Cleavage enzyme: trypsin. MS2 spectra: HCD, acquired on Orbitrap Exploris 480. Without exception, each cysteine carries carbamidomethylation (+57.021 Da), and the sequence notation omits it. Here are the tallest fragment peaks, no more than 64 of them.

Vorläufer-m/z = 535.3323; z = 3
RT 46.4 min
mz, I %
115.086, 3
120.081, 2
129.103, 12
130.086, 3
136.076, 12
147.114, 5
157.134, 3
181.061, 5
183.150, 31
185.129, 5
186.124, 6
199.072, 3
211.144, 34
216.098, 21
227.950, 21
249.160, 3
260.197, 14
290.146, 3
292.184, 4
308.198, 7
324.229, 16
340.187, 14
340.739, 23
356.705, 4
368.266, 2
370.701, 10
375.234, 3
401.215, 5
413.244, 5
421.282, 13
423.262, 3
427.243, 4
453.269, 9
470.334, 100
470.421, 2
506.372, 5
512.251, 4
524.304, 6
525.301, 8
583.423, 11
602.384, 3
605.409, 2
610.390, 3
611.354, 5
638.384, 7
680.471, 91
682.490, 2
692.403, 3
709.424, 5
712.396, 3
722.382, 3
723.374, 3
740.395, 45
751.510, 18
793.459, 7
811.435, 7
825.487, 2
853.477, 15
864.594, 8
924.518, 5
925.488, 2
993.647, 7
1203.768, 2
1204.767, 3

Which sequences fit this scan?
SQGKPIELAPLPLLK (high)

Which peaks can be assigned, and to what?
| m/z | ion |
|---|---|
| 470.334 | y4 |
| 680.471 | y6 |
| 740.395 | b7 |
| 211.144 | internal-PI |
| 183.150 | internal-PI-28 |
| 340.739 | y6(2+) |
| 216.098 | b2 |
| 751.510 | y7 |
| 324.229 | internal-LPL |
| 853.477 | b8 |
| 340.187 | internal-PIE |
| 260.197 | y2 |
| 421.282 | internal-PLPL |
| 129.103 | y1-18 |
| 583.423 | y5 |
| 370.701 | b7(2+) |
| 453.269 | internal-PIEL |
| 864.594 | y8 |
| 308.198 | internal-PLP |
| 186.124 | internal-GK |
| 611.354 | b6 |
| 924.518 | b9 |
| 185.129 | internal-LA |
| 147.114 | y1 |
| 401.215 | b4 |
| 427.243 | b8(2+) |
| 723.374 | b7-17 |
| 602.384 | y11(2+) |
| 199.072 | b2-17 |
| 722.382 | b7-18 |
| 130.086 | y1-17 |
| 712.396 | a7 |
| 157.134 | internal-LA-28 |
| 1204.767 | y11 13C |
| 825.487 | a8 |
| 1203.768 | y11 |

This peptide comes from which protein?
Serine/threonine-protein phosphatase 2A 56 kDa regulatory subunit epsilon isoform (GW7_17500, G5BCZ1, Heterocephalus glaber), residues 42 to 56; number of other genes with the same peptide: 1.

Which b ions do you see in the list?
b2, b4, b6, b7, b8 and b9.